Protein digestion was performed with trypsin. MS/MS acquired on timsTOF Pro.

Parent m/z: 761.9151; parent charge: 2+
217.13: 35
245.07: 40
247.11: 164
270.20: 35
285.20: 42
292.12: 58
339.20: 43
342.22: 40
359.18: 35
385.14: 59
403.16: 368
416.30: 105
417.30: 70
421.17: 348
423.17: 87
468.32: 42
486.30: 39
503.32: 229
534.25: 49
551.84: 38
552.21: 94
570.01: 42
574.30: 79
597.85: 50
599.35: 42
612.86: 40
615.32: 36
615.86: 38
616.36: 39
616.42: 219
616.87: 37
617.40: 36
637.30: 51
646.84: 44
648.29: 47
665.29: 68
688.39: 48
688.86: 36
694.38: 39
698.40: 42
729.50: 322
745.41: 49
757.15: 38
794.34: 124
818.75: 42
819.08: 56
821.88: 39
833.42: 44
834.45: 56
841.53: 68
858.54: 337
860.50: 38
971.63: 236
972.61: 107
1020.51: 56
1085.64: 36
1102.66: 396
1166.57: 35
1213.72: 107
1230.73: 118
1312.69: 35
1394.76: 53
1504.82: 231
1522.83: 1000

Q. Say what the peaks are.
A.
- 403.16: b3-18
- 416.30: y3
- 421.17: b3
- 423.17: YQM internal
- 486.30: y4-17
- 503.32: y4
- 551.84: y9^2
- 552.21: b4
- 615.86: y10^2
- 616.36: y10^2 iso1
- 616.42: y5
- 665.29: b5
- 688.39: y11-18^2
- 688.86: b11^2
- 729.50: y6
- 794.34: b6
- 858.54: y7
- 971.63: y8
- 1020.51: b8
- 1085.64: y9-17
- 1102.66: y9
- 1213.72: y10-17
- 1230.73: y10
- 1522.83: prec

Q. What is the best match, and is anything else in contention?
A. {"EYQMLELLSLRK": "firm"}

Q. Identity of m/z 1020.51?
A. m/z 1020.51 corresponds to b8, i.e. the first 8 residues (EYQMLELL), charge 1+.